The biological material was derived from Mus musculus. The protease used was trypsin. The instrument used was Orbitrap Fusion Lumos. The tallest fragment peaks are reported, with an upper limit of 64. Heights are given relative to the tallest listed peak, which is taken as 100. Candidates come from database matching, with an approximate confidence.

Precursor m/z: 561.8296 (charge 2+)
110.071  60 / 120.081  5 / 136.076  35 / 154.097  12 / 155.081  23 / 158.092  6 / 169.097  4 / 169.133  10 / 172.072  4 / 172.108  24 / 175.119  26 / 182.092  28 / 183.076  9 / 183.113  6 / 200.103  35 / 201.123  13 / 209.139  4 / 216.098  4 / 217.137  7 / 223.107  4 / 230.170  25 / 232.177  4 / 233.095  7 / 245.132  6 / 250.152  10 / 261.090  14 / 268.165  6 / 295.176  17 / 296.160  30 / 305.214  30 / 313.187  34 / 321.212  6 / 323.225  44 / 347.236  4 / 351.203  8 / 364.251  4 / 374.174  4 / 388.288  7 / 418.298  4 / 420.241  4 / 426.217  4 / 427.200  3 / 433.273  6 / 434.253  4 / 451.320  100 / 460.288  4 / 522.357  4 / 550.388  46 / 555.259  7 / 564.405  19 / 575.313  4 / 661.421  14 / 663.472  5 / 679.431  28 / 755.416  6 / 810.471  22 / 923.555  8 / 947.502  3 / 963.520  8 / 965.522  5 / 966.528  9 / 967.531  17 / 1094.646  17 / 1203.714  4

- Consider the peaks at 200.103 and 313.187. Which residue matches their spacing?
  Gap 113.084: leucine or isoleucine (L/I), residue mass 113.084.

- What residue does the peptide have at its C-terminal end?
  Lysine, symbol K.

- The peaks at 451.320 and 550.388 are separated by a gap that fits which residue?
  Observed difference: 99.068. Matching residue: valine (V). Residue mass: 99.068.

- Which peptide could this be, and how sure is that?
  QALMEVK(+304.21)
Confidence: 99%

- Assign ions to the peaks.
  {"a2": 172.108, "b2-H2O": 182.092, "b2-NH3": 183.076, "b2": 200.103, "int. LM-CO": 217.137, "int. ME-CO": 233.095, "int. LM": 245.132, "int. ME": 261.090, "b3-H2O": 295.176, "b3-NH3": 296.160, "whole tag": 305.214, "b3": 313.187, "int. LME": 374.174, "b4-H2O": 426.217, "b4-NH3": 427.200, "y1": 451.320, "y2": 550.388, "b5-H2O": 555.259, "y3-H2O": 661.421, "y3": 679.431, "y4": 810.471, "y5": 923.555}